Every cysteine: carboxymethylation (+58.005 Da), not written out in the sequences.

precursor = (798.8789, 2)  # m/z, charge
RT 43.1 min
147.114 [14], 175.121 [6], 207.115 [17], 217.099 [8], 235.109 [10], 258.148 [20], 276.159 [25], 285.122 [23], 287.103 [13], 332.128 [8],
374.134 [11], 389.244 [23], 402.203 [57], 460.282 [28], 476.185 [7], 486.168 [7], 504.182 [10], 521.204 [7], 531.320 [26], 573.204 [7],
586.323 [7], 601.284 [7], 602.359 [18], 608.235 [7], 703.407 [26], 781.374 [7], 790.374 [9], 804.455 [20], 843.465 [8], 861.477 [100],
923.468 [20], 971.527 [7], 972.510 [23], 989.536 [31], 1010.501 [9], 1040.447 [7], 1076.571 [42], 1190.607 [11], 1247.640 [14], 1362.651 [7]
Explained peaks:
* 147.11 = y1
* 207.12 = a2
* 217.10 = b2-H2O
* 235.11 = b2
* 258.15 = y2-H2O
* 276.16 = y2
* 287.10 = int. DGN
* 332.13 = b3-H2O
* 374.13 = int. SDGN
* 389.24 = y3
* 460.28 = y4
* 504.18 = b5-NH3
* 521.20 = b5
* 531.32 = y5
* 602.36 = y6
* 608.24 = b6
* 703.41 = y7
* 790.37 = precursor-NH3++
* 804.46 = y8
* 843.47 = y9-H2O
* 861.48 = y9
* 971.53 = y10-H2O
* 972.51 = y10-NH3
* 989.54 = y10
* 1076.57 = y11
* 1190.61 = y12
* 1247.64 = y13
Call: FSDGNSQGTTAAAIEK
Estimated confidence: 99%
Modifications: none; Molecular formula: C66H105N19O27; Error: +0.3 ppm; Intensity explained: 76%; Bonds covered: 14 of 15; Measured neutral mass: 1595.743 Da; Residues the ladder does not order: F1-S2

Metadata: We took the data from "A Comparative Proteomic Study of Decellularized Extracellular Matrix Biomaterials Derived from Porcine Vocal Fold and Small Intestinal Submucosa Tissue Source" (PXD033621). Species sampled: Sus scrofa. The proteins had been digested by trypsin. The measurements were made on Orbitrap Fusion.